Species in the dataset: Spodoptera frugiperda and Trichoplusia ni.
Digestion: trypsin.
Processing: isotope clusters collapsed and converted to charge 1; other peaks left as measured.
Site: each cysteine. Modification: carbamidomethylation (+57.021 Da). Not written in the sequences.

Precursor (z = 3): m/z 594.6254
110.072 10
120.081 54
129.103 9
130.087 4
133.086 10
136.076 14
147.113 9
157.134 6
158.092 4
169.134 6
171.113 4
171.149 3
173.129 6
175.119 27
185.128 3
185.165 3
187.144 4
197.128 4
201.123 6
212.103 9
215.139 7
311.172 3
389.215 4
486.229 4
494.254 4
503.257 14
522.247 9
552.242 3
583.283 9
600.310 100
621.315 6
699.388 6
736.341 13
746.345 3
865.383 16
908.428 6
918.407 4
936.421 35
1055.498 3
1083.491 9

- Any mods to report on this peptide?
  No, nothing to report.

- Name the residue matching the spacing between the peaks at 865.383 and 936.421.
  The difference is 71.038, which corresponds to alanine (A), residue mass 71.037.

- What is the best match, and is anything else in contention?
  #1 PTWHVDEAFVPNVDR	0.99

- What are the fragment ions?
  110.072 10 immonium H
120.081 54 immonium F
129.103 9 unknown
130.087 4 unknown
133.086 10 unknown
136.076 14 unknown
147.113 9 unknown
157.134 6 unknown
158.092 4 y1-NH3
169.134 6 internal VP-CO
171.113 4 a2
171.149 3 unknown
173.129 6 unknown
175.119 27 y1
185.128 3 unknown
185.165 3 unknown
187.144 4 unknown
197.128 4 internal VP
201.123 6 unknown
212.103 9 internal PN
215.139 7 unknown
311.172 3 internal VPN
389.215 4 y3
486.229 4 y4-NH3
494.254 4 a4
503.257 14 y4
522.247 9 b4
552.242 3 unknown
583.283 9 y5-NH3
600.310 100 y5
621.315 6 b5
699.388 6 unknown
736.341 13 b6
746.345 3 unknown
865.383 16 b7
908.428 6 a8
918.407 4 b8-H2O
936.421 35 b8
1055.498 3 a9
1083.491 9 b9